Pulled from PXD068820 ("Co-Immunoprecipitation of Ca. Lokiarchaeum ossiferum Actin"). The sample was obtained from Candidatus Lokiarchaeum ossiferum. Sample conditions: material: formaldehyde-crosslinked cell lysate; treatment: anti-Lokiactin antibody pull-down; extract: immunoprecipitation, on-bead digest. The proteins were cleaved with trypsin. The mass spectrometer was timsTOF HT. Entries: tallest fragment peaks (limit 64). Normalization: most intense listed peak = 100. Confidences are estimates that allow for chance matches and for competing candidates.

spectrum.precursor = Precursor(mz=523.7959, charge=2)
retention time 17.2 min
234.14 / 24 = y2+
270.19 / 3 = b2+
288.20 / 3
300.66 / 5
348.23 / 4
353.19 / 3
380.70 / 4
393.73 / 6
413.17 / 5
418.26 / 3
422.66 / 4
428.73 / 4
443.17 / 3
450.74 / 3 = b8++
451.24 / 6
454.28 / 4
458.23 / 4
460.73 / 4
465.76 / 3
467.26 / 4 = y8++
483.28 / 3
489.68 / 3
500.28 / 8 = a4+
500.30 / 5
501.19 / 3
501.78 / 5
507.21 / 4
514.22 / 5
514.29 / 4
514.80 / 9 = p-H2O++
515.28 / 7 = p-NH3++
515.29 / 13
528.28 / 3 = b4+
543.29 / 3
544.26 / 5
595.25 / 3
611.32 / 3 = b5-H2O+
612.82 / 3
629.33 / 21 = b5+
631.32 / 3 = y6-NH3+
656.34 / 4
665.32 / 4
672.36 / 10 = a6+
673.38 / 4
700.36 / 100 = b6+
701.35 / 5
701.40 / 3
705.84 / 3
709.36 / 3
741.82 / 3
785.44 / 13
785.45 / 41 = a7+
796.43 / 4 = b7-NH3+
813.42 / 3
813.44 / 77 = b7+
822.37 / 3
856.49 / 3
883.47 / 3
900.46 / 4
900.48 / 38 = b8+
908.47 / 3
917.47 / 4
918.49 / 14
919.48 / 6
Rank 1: LREETAISK (firm, 99%)
Modifications: none; Theoretical neutral mass: 1045.5768 Da; Measured neutral mass: 1045.577 Da; Order not shown by the fragments: none